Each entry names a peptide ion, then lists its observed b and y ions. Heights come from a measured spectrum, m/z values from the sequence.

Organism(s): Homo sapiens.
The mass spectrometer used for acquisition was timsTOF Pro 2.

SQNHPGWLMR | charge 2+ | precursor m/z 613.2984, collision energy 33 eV
```text
1051.478 -> I=45 "b9"
1010.499 -> I=9 "y8"
759.397 -> I=100 "y6"
662.344 -> I=3 "y5"
621.274 -> I=15 "b6"
564.253 -> I=30 "b5"
467.200 -> I=18 "b4"
330.141 -> I=16 "b3"
```

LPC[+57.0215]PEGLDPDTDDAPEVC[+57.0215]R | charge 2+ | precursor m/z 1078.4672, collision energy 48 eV
```text
1389.559 -> I=47 "y12"
1274.532 -> I=100 "y11"
1094.482 -> I=24 "b10"
961.404 -> I=63 "y8"
882.403 -> I=53 "b8"
846.377 -> I=66 "y7"
731.350 -> I=56 "y6"
```

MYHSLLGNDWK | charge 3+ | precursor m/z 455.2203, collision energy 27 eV
```text
932.484 -> I=84 "y8"
732.367 -> I=100 "y6"
632.286 -> I=70 "b5"
619.283 -> I=77 "y5"
519.202 -> I=55 "b4"
448.219 -> I=88 "y3"
```

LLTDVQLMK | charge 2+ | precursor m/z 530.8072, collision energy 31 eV
```text
947.523 -> I=33 "y8"
834.439 -> I=100 "y7"
783.461 -> I=15 "b7"
733.391 -> I=18 "y6"
670.377 -> I=10 "b6"
618.364 -> I=17 "y5"
519.296 -> I=21 "y4"
391.237 -> I=25 "y3"
```

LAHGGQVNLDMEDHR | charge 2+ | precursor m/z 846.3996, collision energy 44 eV
```text
1380.621 -> I=39 "b13"
1370.612 -> I=67 "y12"
1128.510 -> I=45 "y9"
1029.442 -> I=45 "y8"
1005.511 -> I=26 "b10"
915.399 -> I=59 "y7"
802.315 -> I=69 "y6"
777.400 -> I=86 "b8"
687.288 -> I=69 "y5"
663.357 -> I=37 "b7"
564.289 -> I=59 "b6"
436.230 -> I=48 "b5"
427.205 -> I=48 "y3"
379.209 -> I=68 "b4"
322.187 -> I=95 "b3"
312.178 -> I=100 "y2"
```

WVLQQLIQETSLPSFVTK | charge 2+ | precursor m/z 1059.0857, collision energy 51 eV
```text
1349.731 -> I=15 "y12"
1236.647 -> I=42 "y11"
1138.625 -> I=32 "b9"
1108.589 -> I=27 "y10"
1009.583 -> I=19 "b8"
979.546 -> I=34 "y9"
881.524 -> I=48 "b7"
791.466 -> I=48 "y7"
768.440 -> I=67 "b6"
678.382 -> I=100 "y6"
494.297 -> I=64 "y4"
399.239 -> I=38 "b3"
347.229 -> I=43 "y3"
286.155 -> I=45 "b2"
248.160 -> I=76 "y2"
```

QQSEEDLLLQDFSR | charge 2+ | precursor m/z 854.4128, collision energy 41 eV
```text
1579.760 -> I=9 "y13"
1533.707 -> I=4 "b13"
1451.701 -> I=9 "y12"
1446.675 -> I=7 "b12"
1364.669 -> I=5 "y11"
1235.627 -> I=10 "y10"
1184.579 -> I=4 "b10"
1106.584 -> I=23 "y9"
1056.521 -> I=6 "b9"
991.557 -> I=21 "y8"
943.437 -> I=13 "b8"
878.473 -> I=54 "y7"
830.353 -> I=9 "b7"
765.389 -> I=100 "y6"
717.269 -> I=10 "b6"
652.305 -> I=78 "y5"
602.242 -> I=10 "b5"
524.246 -> I=37 "y4"
473.199 -> I=11 "b4"
409.219 -> I=42 "y3"
344.156 -> I=12 "b3"
262.151 -> I=11 "y2"
257.124 -> I=8 "b2"
```

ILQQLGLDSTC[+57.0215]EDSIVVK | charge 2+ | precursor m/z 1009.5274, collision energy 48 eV
```text
1422.678 -> I=42 "y13"
1252.573 -> I=35 "y11"
1137.546 -> I=33 "y10"
968.541 -> I=31 "b9"
949.466 -> I=23 "y8"
881.509 -> I=47 "b8"
789.435 -> I=37 "y7"
766.482 -> I=30 "b7"
653.398 -> I=23 "b6"
596.377 -> I=50 "b5"
483.293 -> I=100 "b4"
458.334 -> I=31 "y4"
355.234 -> I=35 "b3"
```

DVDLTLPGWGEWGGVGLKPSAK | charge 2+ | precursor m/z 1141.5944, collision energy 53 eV
```text
1625.844 -> I=59 "y16"
1228.668 -> I=14 "y12"
997.499 -> I=43 "b9"
913.547 -> I=54 "y10"
856.525 -> I=44 "y9"
811.420 -> I=39 "b8"
700.435 -> I=71 "y7"
657.345 -> I=85 "b6"
544.261 -> I=98 "b5"
443.214 -> I=43 "b4"
402.235 -> I=100 "y4"
330.130 -> I=93 "b3"
```

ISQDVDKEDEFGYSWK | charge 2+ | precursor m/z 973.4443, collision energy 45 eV
```text
1306.580 -> I=38 "b11"
1288.584 -> I=25 "y10"
1160.490 -> I=18 "y9"
1159.511 -> I=25 "b10"
1031.447 -> I=59 "y8"
1030.469 -> I=76 "b9"
787.377 -> I=42 "y6"
658.304 -> I=42 "b6"
640.309 -> I=100 "y5"
583.287 -> I=10 "y4"
543.277 -> I=39 "b5"
444.209 -> I=73 "b4"
420.224 -> I=41 "y3"
333.192 -> I=8 "y2"
```

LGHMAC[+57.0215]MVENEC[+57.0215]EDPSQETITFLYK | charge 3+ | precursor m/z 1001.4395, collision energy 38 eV
```text
1326.694 -> I=69 "y11"
1216.995 -> I=55 "b21++"
1142.609 -> I=32 "y9"
987.443 -> I=100 "y16++"
885.508 -> I=26 "y7"
838.812 -> I=77 "b14++"
801.320 -> I=45 "b7"
784.460 -> I=38 "y6"
781.299 -> I=81 "b13++"
671.376 -> I=66 "y5"
663.851 -> I=93 "y11++"
636.762 -> I=19 "b11++"
570.329 -> I=58 "y4"
310.176 -> I=82 "y2"
```

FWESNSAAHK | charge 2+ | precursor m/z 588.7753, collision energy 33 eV
```text
1029.475 -> I=63 "y9"
843.396 -> I=100 "y8"
714.353 -> I=64 "y7"
627.321 -> I=49 "y6"
463.198 -> I=65 "b3"
```